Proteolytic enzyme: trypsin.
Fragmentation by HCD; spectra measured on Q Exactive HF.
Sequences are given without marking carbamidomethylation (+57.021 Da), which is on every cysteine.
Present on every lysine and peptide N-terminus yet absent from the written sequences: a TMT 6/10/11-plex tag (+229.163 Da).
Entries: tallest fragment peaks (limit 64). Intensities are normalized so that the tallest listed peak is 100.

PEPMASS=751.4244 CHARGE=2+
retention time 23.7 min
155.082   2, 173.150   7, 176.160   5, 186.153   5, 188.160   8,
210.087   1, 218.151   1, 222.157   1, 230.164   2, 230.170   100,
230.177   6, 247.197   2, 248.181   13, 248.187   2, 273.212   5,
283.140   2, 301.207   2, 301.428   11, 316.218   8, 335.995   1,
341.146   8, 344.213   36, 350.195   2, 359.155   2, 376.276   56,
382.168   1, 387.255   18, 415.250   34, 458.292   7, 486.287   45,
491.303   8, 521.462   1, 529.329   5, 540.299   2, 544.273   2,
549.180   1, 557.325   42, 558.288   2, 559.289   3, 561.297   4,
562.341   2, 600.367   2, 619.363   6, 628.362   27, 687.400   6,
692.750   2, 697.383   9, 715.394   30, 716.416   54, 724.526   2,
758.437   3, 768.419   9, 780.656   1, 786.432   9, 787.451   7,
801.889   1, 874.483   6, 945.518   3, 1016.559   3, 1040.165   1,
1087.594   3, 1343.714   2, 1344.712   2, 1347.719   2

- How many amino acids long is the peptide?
  Its length is 12 residues.

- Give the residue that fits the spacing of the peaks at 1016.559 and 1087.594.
  Measured gap 71.035 versus residue mass 71.037: a match to alanine (A).

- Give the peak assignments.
  376.276 is y1+; 491.303 is y2+; 562.341 is y3+; 619.363 is y4+; 716.416 is y5+; 787.451 is y6+; 874.483 is y7+; 945.518 is y8+; 1016.559 is y9+; 1087.594 is y10+; 344.213 is b1+; 415.250 is b2+; 486.287 is b3+; 557.325 is b4+; 628.362 is b5+; 715.394 is b6+; 786.432 is b7+; 540.299 is b4-NH3+; 697.383 is b6-H2O+; 768.419 is b7-H2O+; 316.218 is a1+; 387.255 is a2+; 458.292 is a3+; 529.329 is a4+; 600.367 is a5+; 687.400 is a6+; 758.437 is a7+; 155.082 is int PG; 341.146 is int PGAD; 230.170 is intact tag

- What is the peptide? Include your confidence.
  NAAAASAPGADK
Conf.: secure, 99%

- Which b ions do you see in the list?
  b1, b2, b3, b4, b5, b6 and b7.